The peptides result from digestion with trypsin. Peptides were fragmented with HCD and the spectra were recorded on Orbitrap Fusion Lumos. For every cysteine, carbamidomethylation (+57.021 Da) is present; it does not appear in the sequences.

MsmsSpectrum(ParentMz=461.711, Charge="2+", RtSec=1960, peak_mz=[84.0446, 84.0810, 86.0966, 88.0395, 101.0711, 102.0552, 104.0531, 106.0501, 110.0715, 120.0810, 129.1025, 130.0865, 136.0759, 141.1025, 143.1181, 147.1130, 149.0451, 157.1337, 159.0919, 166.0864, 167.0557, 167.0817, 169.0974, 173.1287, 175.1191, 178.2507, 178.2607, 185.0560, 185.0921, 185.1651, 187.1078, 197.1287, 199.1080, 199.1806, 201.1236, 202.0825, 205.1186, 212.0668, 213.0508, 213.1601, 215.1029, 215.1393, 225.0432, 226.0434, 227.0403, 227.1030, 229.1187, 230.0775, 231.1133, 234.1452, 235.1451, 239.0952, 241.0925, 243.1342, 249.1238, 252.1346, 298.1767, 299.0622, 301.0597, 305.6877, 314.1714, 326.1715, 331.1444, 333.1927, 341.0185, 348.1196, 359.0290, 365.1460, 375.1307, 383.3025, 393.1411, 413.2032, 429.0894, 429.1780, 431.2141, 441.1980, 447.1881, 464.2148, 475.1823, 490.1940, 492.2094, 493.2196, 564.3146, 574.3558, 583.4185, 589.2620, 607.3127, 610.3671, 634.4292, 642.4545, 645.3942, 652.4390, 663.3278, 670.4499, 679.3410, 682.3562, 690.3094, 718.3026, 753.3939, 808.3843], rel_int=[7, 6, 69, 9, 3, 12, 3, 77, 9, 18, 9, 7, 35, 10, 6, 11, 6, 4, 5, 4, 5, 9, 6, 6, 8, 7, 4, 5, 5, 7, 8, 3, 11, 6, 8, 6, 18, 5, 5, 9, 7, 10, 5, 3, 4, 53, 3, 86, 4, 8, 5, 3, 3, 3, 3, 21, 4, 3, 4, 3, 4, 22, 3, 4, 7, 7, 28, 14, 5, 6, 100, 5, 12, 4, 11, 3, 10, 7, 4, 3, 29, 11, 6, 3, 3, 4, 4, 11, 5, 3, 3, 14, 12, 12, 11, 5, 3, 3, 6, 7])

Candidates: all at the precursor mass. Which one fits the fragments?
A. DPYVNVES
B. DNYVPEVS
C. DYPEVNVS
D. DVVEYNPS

Option: B; peptide: DNYVPEVS.

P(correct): 98%
What each peak is:
y1	106.0501
y2	205.1186
y4	431.2141
b2	230.0775
b3	393.1411
b4	492.2094
b5	589.2620
b6	718.3026
y2-H2O	187.1078
y4-H2O	413.2032
b2-H2O	212.0668
b2-NH3	213.0508
b3-H2O	375.1307
b4-NH3	475.1823
a1	88.0395
a2	202.0825
a3	365.1460
a4	464.2148
a6	690.3094
internal-VPE	326.1715
imm E-H2O	84.0446
imm E	102.0552
imm Y	136.0759